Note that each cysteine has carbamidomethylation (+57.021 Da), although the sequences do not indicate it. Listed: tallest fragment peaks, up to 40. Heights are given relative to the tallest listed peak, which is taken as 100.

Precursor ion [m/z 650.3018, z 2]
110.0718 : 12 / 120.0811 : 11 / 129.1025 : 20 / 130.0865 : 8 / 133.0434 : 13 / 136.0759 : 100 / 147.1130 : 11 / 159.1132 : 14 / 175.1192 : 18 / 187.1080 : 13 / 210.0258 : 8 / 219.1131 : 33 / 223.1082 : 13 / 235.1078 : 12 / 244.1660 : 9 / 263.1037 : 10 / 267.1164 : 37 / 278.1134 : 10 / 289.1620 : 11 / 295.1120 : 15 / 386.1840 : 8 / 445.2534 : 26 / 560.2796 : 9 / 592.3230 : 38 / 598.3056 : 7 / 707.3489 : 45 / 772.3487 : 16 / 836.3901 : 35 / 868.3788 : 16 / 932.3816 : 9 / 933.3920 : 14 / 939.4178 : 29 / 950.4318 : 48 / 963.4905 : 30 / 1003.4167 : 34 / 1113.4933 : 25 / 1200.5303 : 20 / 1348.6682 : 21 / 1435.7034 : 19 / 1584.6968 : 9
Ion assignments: y1 +R at 175.1192; y2 +N at 289.1620; y4 +GV at 445.2534; y5 +F at 592.3230; y6 +D at 707.3489; y7 +E at 836.3901; y8 +N at 950.4318; y9 +Y at 1113.4933; y10 +S at 1200.5303; b2 +VS at 187.1080; a2 at 159.1132; int. DF-CO at 235.1078; int. DF at 263.1037; int. YN at 278.1134; immonium F at 120.0811; immonium Y at 136.0759
Interpretation: VSYNEDFGVNR (confidence 99%)
Modifications: none
Calculated monoisotopic mass: 1298.5891 Da
Precursor mass error: -0.1 ppm
Intensity explained: 52%
From protein: Uncharacterized protein (Tb10.70.4650, Q38BV2)
Species: Trypanosoma brucei

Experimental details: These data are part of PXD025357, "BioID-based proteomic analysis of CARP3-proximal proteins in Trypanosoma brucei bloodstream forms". organism=Trypanosoma brucei. Conditions of this sample: material: cells; time: bloodstream form. The protease used was trypsin. The instrument was Q Exactive. Processing: isotope clusters collapsed and converted to charge 1; other peaks left as measured.